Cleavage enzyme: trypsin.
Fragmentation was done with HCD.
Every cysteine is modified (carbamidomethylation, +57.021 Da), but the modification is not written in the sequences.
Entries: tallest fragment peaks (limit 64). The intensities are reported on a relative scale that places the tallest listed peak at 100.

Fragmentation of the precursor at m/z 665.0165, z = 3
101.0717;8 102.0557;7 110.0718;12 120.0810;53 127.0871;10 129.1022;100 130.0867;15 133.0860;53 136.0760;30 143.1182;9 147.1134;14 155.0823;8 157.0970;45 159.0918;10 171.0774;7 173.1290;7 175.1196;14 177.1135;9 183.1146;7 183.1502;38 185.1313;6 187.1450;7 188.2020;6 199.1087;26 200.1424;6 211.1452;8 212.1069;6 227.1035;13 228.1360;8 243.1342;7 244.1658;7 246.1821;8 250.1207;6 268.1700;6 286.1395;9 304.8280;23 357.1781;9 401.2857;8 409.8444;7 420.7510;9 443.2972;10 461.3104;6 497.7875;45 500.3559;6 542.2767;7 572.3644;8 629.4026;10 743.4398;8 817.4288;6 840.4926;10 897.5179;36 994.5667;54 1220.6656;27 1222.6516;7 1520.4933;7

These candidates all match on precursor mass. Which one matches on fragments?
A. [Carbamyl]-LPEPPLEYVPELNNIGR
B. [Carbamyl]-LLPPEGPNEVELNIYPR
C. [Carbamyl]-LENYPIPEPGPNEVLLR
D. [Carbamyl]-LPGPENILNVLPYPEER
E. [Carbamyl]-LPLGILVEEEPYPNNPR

The answer is C, [Carbamyl]-LENYPIPEPGPNEVLLR.

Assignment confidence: 99%
Explained peaks: {"y1": 175.1196, "y3": 401.2857, "y4": 500.3559, "y5": 629.4026, "y6": 743.4398, "y7": 840.4926, "y7++": 420.7510, "y8": 897.5179, "y9": 994.5667, "y9++": 497.7875, "y11": 1220.6656, "b1": 157.0970, "b2": 286.1395, "a1": 129.1022, "PG-CO internal": 127.0871, "PG internal": 155.0823, "PI-CO internal": 183.1502, "PE-CO internal": 199.1087, "PI internal": 211.1452, "PE internal": 227.1035, "Imm-E": 102.0557, "Imm-Y": 136.0760}